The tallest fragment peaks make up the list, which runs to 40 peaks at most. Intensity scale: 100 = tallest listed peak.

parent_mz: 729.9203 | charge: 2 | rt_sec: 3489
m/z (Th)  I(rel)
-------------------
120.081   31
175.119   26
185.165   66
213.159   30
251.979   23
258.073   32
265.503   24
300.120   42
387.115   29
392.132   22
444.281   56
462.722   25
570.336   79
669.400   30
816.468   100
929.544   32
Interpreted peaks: y1 = 175.119, y5 = 570.336, y6 = 669.400, y7 = 816.468, y8 = 929.544, b2 = 213.159, a2 = 185.165, imm. F = 120.081
Proposed peptides:
1) IVTDTIFVPANIR	99%
Modified residues: none
Elemental formula: C67H111N17O19
Error: +1.3 ppm
Share of listed intensity explained: 61%
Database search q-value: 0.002
Precursor neutral mass: 1457.826 Da
Peptide ends: one end was not made by the enzyme
Order not shown by the fragments: I1-V2, T3-T5, P9-I12

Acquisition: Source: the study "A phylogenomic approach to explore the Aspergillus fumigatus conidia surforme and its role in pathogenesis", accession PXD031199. Sample conditions: material: conidial surface peptides (trypsin shaving); medium: potato dextrose agar. Digestion of the proteins employed trypsin. Recorded on Q Exactive HF.